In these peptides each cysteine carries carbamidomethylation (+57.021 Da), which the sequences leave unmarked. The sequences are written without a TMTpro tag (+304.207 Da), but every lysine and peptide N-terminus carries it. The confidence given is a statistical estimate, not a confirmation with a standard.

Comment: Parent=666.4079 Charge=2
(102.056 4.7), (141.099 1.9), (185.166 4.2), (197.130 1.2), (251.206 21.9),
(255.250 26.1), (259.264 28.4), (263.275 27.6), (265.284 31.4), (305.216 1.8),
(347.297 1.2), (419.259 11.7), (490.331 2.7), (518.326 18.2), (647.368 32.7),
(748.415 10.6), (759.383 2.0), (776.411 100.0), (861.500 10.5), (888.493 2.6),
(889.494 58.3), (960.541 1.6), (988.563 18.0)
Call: NVEELVIVL
Confidence: high, 99%
Molecular formula: C55[13C]7H107N11[15N]2O18
Mass error: -1.5 ppm
Explained intensity: 65%
Bonds covered: 6 of 8
Observed mass: 1330.801 Da
Fragment annotation: {"102.056": "imm(E)", "305.216": "cleaved tag", "419.259": "b1", "490.331": "a2", "518.326": "b2", "647.368": "b3", "748.415": "a4", "759.383": "b4-NH3", "776.411": "b4", "861.500": "a5", "889.494": "b5", "988.563": "b6"}

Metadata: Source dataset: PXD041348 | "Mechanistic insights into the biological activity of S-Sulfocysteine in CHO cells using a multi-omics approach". Derived from Cricetulus griseus. Sample details: run type: fraction series; strain: CHO-K1 GS; material: cells; extract: tryptic peptides, high pH reversed-phase fraction; fraction: fraction 2. Cleaved with trypsin. The spectra were recorded on timsTOF Pro.